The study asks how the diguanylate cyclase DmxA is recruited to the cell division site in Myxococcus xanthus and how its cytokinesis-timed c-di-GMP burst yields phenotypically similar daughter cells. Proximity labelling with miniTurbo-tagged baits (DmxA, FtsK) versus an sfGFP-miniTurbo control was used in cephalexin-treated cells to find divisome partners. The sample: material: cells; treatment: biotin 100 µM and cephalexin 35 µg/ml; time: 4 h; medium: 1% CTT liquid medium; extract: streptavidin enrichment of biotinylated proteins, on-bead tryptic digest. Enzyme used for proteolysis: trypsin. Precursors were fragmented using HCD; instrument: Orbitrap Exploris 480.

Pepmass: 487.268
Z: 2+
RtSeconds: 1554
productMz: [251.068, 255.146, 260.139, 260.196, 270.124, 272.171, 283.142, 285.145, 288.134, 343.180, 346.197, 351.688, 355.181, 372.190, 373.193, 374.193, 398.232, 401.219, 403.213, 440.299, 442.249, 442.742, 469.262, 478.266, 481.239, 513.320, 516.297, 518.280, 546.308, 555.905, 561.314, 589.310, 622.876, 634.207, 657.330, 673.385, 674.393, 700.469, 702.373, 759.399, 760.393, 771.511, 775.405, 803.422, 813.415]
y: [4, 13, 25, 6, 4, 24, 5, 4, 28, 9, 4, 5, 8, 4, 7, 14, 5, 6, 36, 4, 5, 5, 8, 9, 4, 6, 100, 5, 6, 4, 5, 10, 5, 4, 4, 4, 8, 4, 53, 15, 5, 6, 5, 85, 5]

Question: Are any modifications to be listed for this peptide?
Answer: Negative.

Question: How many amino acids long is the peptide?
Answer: Residues: 8.

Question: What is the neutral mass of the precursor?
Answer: It is 972.521 Da, since (m/z − 1.00728) × 2 gives that value.

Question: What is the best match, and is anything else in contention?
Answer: AVTWLMPR (high)

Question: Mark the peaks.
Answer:
ion	m/z
y2	272.171
y3	403.213
y4	516.297
y5^2+	351.688
y6	803.422
b6	702.373
y2-NH3	255.146
y5-NH3^2+	343.180
y7-H2O^2+	442.742
prec-H2O^2+	478.266
int TW-CO	260.139
int TW-H2O	270.124
int TW	288.134
int TWL	401.219